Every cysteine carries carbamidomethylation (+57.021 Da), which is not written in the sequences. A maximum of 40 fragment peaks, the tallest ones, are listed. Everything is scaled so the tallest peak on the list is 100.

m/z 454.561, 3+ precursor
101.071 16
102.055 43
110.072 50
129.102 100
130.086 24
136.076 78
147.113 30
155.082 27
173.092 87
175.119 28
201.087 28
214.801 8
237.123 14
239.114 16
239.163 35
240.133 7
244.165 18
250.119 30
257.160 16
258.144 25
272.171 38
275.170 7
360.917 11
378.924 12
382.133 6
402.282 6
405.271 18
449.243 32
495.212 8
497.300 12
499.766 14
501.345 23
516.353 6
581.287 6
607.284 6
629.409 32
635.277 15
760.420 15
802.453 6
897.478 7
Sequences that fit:
- AEYTHEDLKQK (0.99)
Mods: none | Elemental formula: C59H92N16O21 | Theoretical neutral mass: 1360.6623 Da | Share of listed intensity explained: 62% | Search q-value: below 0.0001 | Protein: 14-3-3 domain-containing protein (DPMN_189858, A0A9D4IB75)
Peak labels:
129.102: y1-H2O
173.092: a2
136.076: imm Y
110.072: imm H
102.055: imm E
449.243: y7 2+
147.113: y1
201.087: b2
258.144: y2-NH3
130.086: y1-NH3
257.160: y2-H2O
239.114: internal TH
101.071: imm Q
760.420: y6
499.766: y8 2+
275.170: y2
897.478: y7
382.133: internal HED
516.353: y4

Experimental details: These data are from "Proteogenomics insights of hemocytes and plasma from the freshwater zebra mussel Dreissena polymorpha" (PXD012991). Species sampled: Dreissena polymorpha. Protease: trypsin. MS instrument: Q Exactive.